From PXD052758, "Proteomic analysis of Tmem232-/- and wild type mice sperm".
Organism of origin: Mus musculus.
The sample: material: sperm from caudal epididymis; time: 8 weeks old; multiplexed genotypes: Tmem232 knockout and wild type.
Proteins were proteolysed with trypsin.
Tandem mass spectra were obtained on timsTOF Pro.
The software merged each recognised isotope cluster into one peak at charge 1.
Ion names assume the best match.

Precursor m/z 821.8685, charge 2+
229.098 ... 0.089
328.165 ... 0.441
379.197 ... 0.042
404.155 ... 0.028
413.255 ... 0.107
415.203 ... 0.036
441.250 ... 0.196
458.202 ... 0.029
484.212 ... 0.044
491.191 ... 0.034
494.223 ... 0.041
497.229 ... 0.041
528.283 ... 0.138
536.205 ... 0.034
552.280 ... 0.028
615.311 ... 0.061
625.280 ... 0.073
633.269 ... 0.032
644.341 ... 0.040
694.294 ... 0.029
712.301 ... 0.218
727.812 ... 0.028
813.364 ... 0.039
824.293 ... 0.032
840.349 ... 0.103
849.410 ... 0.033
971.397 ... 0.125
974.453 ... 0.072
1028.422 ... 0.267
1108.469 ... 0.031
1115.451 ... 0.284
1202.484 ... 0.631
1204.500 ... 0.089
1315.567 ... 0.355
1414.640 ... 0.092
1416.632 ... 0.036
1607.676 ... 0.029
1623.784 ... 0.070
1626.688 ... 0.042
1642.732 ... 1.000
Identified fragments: 379.20 (y3), 494.22 (y4), 625.28 (y5), 712.30 (y6), 840.35 (y7), 971.40 (y8), 1028.42 (y9), 1115.45 (y10), 1202.48 (y11), 1315.57 (y12), 1414.64 (y13), 229.10 (b2), 328.17 (b3), 441.25 (b4), 528.28 (b5), 615.31 (b6), 694.29 (y6-H2O), 413.26 (a4), 813.36 (p-NH3++), 1642.73 (p)
Call: PMVISSGMQSMDTMK (confident)
Modified residues: none
Chemical formula: C66H115N17O23S4
Theoretical neutral mass: 1641.7235 Da
Intensity explained: 84%
Bond coverage: 11 of 14
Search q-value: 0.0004
Taxon: Mus musculus
Residues whose order the peaks leave open: P1-M2, T13-K15